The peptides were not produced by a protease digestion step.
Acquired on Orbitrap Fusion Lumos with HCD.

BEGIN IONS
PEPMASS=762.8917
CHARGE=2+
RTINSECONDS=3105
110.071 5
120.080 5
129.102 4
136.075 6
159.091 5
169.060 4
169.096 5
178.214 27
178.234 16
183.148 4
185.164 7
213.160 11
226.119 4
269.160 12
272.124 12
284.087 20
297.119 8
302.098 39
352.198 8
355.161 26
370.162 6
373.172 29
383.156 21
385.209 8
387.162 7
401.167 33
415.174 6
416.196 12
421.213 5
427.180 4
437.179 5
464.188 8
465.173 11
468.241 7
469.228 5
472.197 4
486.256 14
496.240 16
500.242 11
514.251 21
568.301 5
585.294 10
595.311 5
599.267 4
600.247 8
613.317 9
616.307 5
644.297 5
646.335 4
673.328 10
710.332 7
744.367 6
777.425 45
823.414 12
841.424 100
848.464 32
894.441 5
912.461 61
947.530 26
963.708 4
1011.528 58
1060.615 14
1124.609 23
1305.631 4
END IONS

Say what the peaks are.
| m/z | ion |
|---|---|
| 269.160 | y2 +HL |
| 416.196 | y3 +M(ox) |
| 616.307 | y5 +SI |
| 673.328 | y6 +G |
| 744.367 | y7 +A |
| 841.424 | y8 +P |
| 421.213 | y8^2 |
| 912.461 | y9 +A |
| 1011.528 | y10 +V |
| 1124.609 | y11 +I |
| 302.098 | b3 +EGD |
| 401.167 | b4 +V |
| 514.251 | b5 +I |
| 613.317 | b6 +V |
| 352.198 | y3-64 |
| 777.425 | y8-64 |
| 823.414 | y8-18 |
| 848.464 | y9-64 |
| 894.441 | y9-18 |
| 947.530 | y10-64 |
| 1060.615 | y11-64 |
| 169.060 | b2-18 |
| 284.087 | b3-18 |
| 383.156 | b4-18 |
| 496.240 | b5-18 |
| 595.311 | b6-18 |
| 373.172 | a4 |
| 486.256 | a5 |
| 169.096 | internal AP |
| 185.164 | internal VI-28 |
| 213.160 | internal VI |
| 226.119 | internal PAG |
| 272.124 | internal GDV |
| 385.209 | internal GDVI |
| 110.071 | Imm-H |

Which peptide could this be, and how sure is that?
EGDVIVAPAGSIM(ox)HL
Posterior probability: 0.99

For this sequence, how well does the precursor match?
The m/z should be 762.8900 in theory, so the error is +2.3 ppm.

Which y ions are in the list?
y2, y3, y5, y6, y7, y8, y9, y10 and y11.

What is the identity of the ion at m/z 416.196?
m/z 416.196 corresponds to y3, i.e. the last 3 residues (MHL), charge 1+.

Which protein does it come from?
Cupin type-1 domain-containing protein (LOC123446973, A0A8I6X8S0, Hordeum vulgare), residues 268 to 282.